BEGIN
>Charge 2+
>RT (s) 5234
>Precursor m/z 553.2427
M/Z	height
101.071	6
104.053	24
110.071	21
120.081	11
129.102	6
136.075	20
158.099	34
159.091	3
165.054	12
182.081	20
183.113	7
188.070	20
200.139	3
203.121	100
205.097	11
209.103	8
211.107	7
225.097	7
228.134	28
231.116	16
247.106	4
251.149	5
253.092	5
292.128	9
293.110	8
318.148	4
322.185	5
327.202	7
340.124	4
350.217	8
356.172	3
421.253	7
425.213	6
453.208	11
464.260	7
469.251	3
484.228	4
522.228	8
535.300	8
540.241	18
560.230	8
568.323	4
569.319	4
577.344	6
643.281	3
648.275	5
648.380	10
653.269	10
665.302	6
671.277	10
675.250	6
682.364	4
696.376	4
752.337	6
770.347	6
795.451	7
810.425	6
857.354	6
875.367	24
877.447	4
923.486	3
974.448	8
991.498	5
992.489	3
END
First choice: MVSLDHSMW, probability 99%
Modifications: none; Elemental formula: C48H72N12O14S2; Monoisotopic mass: 1104.4732 Da; Precursor error: -2.2 ppm; Matched intensity: 40%; Cleavages seen: 7 of 8; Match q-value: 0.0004; Protein's organism: Homo sapiens; Precursor neutral mass: 1104.471 Da; Order not fixed by the main ion series: H6-S7
Peak annotations: 104.053 immonium M; 110.071 immonium H; 159.091 immonium W; 203.121 a2; 205.097 y1; 231.116 b2; 318.148 b3; 340.124 int(DHS); 453.208 int(SLDH); 560.230 y4; 665.302 b6-H2O; 675.250 y5; 752.337 b7-H2O; 770.347 b7; 857.354 y7-H2O; 875.367 y7; 974.448 y8
Apparently also in the isolation window: INVIHAFQY, charge 2, m/z 552.79; its peaks: 182.081 y1; 228.134 b2; 327.202 b3; 577.344 b5; 648.380 b6; 795.451 b7; 991.498 y8

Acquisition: The analysed material came from Homo sapiens. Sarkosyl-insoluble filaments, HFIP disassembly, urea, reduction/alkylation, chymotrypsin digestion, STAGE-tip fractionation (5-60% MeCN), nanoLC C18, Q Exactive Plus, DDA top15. Experimental condition: material: prefrontal cortex, sarkosyl-insoluble filament extract; clinical group: FTLD-TDP type C; extract: sarkosyl-insoluble, chymotrypsin digest; fraction: 5. Protein digestion was performed with chymotrypsin. Run on Q Exactive Plus, fragmented with HCD.